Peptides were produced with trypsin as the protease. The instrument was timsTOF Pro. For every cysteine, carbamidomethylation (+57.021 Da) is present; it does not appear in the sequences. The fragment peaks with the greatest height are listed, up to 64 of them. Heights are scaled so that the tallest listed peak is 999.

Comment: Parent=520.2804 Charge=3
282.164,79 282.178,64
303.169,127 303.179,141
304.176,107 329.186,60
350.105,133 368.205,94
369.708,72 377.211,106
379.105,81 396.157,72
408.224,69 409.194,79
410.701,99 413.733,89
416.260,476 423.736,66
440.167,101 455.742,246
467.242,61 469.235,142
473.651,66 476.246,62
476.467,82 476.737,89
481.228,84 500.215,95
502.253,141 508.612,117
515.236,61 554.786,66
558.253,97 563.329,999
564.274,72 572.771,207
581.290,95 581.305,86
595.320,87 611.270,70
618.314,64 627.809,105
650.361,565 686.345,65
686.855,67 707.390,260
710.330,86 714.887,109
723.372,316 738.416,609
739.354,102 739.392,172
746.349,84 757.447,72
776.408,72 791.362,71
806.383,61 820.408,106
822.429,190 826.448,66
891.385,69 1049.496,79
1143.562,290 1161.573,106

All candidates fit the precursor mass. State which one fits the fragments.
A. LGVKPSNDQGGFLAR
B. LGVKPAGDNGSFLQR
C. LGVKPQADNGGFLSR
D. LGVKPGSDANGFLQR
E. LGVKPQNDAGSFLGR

B
Count of matched b and y ions: 5 for A, 12 for B, 3 for C, 8 for D and 4 for E.

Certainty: very high
Peak annotations: 282.164: y4(2+) | 303.179: y2 | 369.708: b8(2+) | 416.260: y3 | 476.246: internal SFLQ | 563.329: y4 | 572.771: y11-17(2+) | 581.290: y11(2+) | 650.361: y5 | 686.345: y13-17(2+) | 707.390: y6 | 723.372: y14(2+) | 738.416: b8 | 1143.562: b12 | 1161.573: y11